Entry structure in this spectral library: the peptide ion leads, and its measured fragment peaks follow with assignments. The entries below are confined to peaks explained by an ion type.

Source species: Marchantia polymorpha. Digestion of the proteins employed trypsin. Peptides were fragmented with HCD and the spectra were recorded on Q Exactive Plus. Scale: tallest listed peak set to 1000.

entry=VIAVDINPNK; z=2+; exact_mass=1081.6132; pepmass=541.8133
peak 185.164 1000 [a2]
peak 870.465 529 [y8]
peak 358.208 421 [y3]
peak 213.159 418 [b2]
peak 700.361 182 [y6]
peak 799.429 160 [y7]
peak 284.196 158 [b3]
peak 472.251 117 [y4]
peak 143.118 95 [int AV-CO]
peak 585.334 95 [y5]
peak 129.102 76 [y1-H2O]
peak 147.112 76 [y1]
peak 212.102 72 [int NP]
peak 171.112 68 [int AV]
peak 185.130 65 [int IA]
peak 286.139 65 [int AVD]
peak 341.181 54 [y3-NH3]
peak 455.225 48 [y4-NH3]
peak 229.117 48 [int DI]
peak 130.086 42 [y1-NH3]
peak 340.198 39 [y3-H2O]
peak 157.133 38 [int IA-CO]
peak 228.133 35 [int IN]
peak 201.123 33 [int DI-CO]
peak 399.222 32 [int IAVD]
peak 261.155 31 [y2]
peak 187.107 28 [int VD-CO]
peak 215.103 27 [int VD]
peak 343.162 25 [int DIN]
peak 498.286 21 [b5]
//
How sure: 99%